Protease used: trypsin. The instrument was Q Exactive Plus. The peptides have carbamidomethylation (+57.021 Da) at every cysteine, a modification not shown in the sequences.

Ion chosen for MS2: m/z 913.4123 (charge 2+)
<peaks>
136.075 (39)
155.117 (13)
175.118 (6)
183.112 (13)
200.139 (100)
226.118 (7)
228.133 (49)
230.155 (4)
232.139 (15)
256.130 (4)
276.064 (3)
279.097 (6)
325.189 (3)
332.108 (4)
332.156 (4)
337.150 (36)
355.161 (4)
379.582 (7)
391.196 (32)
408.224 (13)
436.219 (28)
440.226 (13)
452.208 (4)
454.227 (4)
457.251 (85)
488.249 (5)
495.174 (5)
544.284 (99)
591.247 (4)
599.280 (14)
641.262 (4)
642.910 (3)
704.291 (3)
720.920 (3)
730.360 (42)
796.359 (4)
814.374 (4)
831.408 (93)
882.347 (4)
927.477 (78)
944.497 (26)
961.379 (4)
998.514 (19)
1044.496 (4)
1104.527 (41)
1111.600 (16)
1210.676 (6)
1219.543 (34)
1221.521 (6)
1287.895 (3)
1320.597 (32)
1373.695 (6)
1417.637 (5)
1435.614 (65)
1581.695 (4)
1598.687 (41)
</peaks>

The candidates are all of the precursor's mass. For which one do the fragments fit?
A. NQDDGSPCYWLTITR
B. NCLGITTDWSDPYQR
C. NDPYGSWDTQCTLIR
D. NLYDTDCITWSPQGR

D

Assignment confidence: almost certain, 99%
Assignments: 136.075 [imm. Y], 175.118 [y(1)], 200.139 [a(2)], 226.118 [internal-PQ], 228.133 [b(2)], 232.139 [y(2)], 276.064 [internal-DC], 279.097 [internal-YD], 332.108 [internal-DTD], 391.196 [b(3)], 440.226 [y(4)-NH3], 457.251 [y(4)], 488.249 [internal-ITWS], 495.174 [internal-YDTD], 544.284 [y(5)], 704.291 [b(6)-H2O], 730.360 [y(6)], 831.408 [y(7)], 944.497 [y(8)], 1104.527 [y(9)], 1219.543 [y(10)], 1320.597 [y(11)], 1435.614 [y(12)], 1598.687 [y(13)]